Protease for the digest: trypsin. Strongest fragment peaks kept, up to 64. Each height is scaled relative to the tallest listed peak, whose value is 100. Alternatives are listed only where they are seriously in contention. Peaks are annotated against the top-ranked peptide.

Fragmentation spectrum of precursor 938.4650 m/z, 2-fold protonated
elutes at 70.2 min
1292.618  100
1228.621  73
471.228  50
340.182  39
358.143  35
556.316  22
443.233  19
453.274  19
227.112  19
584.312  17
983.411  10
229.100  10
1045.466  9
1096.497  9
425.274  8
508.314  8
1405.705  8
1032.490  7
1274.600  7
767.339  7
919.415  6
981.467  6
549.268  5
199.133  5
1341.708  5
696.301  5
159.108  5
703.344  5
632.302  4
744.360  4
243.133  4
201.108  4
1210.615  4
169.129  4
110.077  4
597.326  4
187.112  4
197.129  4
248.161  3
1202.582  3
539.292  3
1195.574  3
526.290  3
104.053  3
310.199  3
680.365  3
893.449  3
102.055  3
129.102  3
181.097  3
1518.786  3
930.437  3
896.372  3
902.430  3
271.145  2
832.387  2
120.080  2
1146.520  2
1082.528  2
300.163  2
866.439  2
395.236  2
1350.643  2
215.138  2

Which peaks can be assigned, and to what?
y2 at 248.161, y4 at 549.268, y5 at 696.301, y6 at 767.339, y7 at 896.372, y8 at 983.411, y9 at 1096.497, y10 at 1195.574, y11 at 1292.618, y12 at 1405.705, y13 at 1518.786, b2 at 229.100, b3 at 358.143, b4 at 471.228, b5 at 584.312, y1-H2O at 129.102, y5-CH4SO at 632.302, y6-CH4SO at 703.344, y7-CH4SO at 832.387, y8-CH4SO at 919.415, y11-CH4SO at 1228.621, y11-H2O at 1274.600, y12-CH4SO at 1341.708, a2 at 201.108, a4 at 443.233, a5 at 556.316, int(PV) at 197.129, int(EL-CO) at 215.138, int(EL) at 243.133, int(PELI) at 453.274, int(PVLSE) at 526.290, int(PVLSEA) at 597.326, immonium E at 102.055, immonium M at 104.053

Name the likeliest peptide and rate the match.
MPELIPVLSEAM(ox)WDTK [secure, 98%]

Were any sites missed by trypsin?
None.

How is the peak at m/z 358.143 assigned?
m/z 358.143 is identified as b3, representing the first 3 residues (MPE), charge 1+.

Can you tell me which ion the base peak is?
m/z: 1292.618 | Ion: y11 | Description: the last 11 residues (PVLSEAMWDTK), charge 1+

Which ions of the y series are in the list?
y2, y4, y5, y6, y7, y8, y9, y10, y11, y12 and y13.